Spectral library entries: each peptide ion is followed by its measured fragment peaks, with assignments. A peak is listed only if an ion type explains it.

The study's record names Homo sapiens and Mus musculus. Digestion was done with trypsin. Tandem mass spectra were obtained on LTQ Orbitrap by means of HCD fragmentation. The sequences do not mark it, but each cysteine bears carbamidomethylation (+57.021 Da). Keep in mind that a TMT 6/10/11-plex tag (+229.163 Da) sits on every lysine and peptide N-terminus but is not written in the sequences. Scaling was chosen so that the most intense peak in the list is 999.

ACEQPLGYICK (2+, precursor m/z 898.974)
<peaks>
m/z:133.042; ab:44; label:immonium C(cam)
m/z:136.075; ab:46; label:immonium Y
m/z:183.149; ab:64; label:internal-PL-CO
m/z:211.143; ab:52; label:internal-PL
m/z:230.169; ab:999; label:intact tag
m/z:268.165; ab:108; label:internal-PLG
m/z:273.211; ab:149; label:a1
m/z:290.080; ab:71; label:internal-CE
m/z:301.206; ab:264; label:b1
m/z:334.175; ab:28; label:internal-LGY
m/z:376.275; ab:250; label:y1
m/z:418.138; ab:56; label:internal-CEQ
m/z:431.228; ab:83; label:internal-PLGY
m/z:433.243; ab:143; label:a2
m/z:461.237; ab:289; label:b2
m/z:536.306; ab:410; label:y2
m/z:562.285; ab:336; label:a3
m/z:590.280; ab:480; label:b3
m/z:649.389; ab:141; label:y3
m/z:690.342; ab:313; label:a4
m/z:700.329; ab:27; label:b4-H2O
m/z:718.337; ab:588; label:b4
m/z:812.451; ab:94; label:y4
m/z:815.389; ab:86; label:b5
m/z:869.473; ab:191; label:y5
m/z:928.473; ab:99; label:b6
m/z:982.555; ab:52; label:y6
m/z:983.560; ab:63; label:y6 isotope
m/z:985.495; ab:152; label:b7
m/z:986.498; ab:154; label:b7 isotope
m/z:1079.609; ab:192; label:y7
m/z:1120.563; ab:71; label:a8
m/z:1148.560; ab:70; label:b8
</peaks>
Confidence: 99%

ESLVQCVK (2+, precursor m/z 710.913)
<peaks>
m/z:230.170; ab:999; label:intact tag
m/z:331.217; ab:162; label:a1
m/z:359.212; ab:265; label:b1
m/z:376.275; ab:557; label:y1
m/z:388.165; ab:36; label:internal-VQC
m/z:418.249; ab:103; label:a2
m/z:428.234; ab:41; label:b2-H2O
m/z:446.244; ab:329; label:b2
m/z:475.343; ab:136; label:y2
m/z:531.333; ab:184; label:a3
m/z:541.316; ab:73; label:b3-H2O
m/z:559.328; ab:414; label:b3
m/z:630.401; ab:73; label:a4
m/z:635.373; ab:231; label:y3
m/z:658.396; ab:329; label:b4
m/z:745.419; ab:45; label:y4-H2O
m/z:746.405; ab:103; label:y4-NH3
m/z:758.460; ab:58; label:a5
m/z:763.432; ab:243; label:y4
m/z:786.455; ab:194; label:b5
m/z:862.499; ab:162; label:y5
m/z:918.490; ab:77; label:a6
m/z:946.484; ab:149; label:b6
m/z:975.583; ab:53; label:y6
m/z:1017.559; ab:37; label:a7
m/z:1045.554; ab:57; label:b7
m/z:1062.615; ab:132; label:y7
</peaks>
Confidence: 99%